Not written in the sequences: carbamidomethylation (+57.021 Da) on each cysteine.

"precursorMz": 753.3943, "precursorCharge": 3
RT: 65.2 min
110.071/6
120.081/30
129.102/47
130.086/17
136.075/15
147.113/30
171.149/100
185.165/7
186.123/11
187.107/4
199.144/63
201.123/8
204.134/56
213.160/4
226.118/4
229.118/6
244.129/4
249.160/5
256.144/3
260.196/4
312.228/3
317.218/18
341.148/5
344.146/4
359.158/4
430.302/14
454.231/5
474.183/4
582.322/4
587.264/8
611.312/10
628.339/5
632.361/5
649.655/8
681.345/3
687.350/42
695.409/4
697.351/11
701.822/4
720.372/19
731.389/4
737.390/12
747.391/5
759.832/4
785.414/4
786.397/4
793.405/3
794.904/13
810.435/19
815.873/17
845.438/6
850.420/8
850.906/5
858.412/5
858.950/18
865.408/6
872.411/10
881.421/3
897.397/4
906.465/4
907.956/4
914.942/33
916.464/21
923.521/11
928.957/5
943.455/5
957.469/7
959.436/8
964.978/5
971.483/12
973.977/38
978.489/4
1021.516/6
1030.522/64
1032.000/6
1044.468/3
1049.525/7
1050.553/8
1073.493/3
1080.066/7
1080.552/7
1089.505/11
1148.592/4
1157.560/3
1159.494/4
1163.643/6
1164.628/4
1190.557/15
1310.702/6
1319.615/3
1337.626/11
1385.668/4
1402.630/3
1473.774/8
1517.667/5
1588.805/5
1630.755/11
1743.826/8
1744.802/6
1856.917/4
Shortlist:
* VVLDDKDYFLFRDSDILGK 99%
PTMs: none; Precursor mass error: -0.9 ppm; Cleavages seen: 16 of 18; Precursor neutral mass: 2257.161 Da; Residues whose order the peaks leave open: F11-R12, S14-D15
Identified fragments:
| m/z | ion |
|---|---|
| 171.149 | a2 |
| 1030.522 | y17++ |
| 199.144 | b2 |
| 204.134 | y2 |
| 129.102 | y1-H2O |
| 687.350 | y17+++ |
| 973.977 | y16++ |
| 914.942 | b15++ |
| 120.081 | imm(F) |
| 147.113 | y1 |
| 916.464 | y15++ |
| 720.372 | y18+++ |
| 858.950 | y14++ |
| 317.218 | y3 |
| 130.086 | y1-NH3 |
| 136.075 | imm(Y) |
| 430.302 | y4 |
| 794.904 | y13++ |
| 971.483 | b16++ |
| 737.390 | y12++ |
| 186.123 | y2-H2O |
| 649.655 | y16+++ |
| 1473.774 | y12 |
| 201.123 | internal-LD-CO |
| 1050.553 | y9 |
| 185.165 | internal-VL-CO |
| 229.118 | internal-LD |
| 1310.702 | y11 |
| 1163.643 | y10 |
| 1021.516 | y17-H2O++ |
| 747.391 | y7 |
| 632.361 | y6 |
| 964.978 | y16-H2O++ |
| 1588.805 | y13 |
| 344.146 | internal-LDD |
| 474.183 | internal-DDKD |
| 187.107 | y2-NH3 |
| 786.397 | y13-NH3++ |
| 582.322 | y10++ |
| 244.129 | internal-DK |
| 213.160 | internal-VL |
| 907.956 | y15-NH3++ |
| 312.228 | b3 |
Likely co-fragmented peptide: SAAEVAQDVFDAVGK (2+, m/z 753.87): b4 359.158, y9 978.489, y10 1049.525, y11 1148.592

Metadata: Species listed for the study: Homo sapiens and Mus musculus. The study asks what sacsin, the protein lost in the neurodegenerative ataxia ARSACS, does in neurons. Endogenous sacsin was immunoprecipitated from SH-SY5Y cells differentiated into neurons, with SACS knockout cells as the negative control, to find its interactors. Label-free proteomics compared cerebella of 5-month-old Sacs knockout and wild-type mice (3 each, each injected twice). Conditions of this sample: strain: C57BL/6; material: cerebellum; genotype: wild type; extract: whole tissue lysate (8 M urea); method: Orbitrap Exploris 480. The protein sample was treated with trypsin for digestion. These are HCD spectra.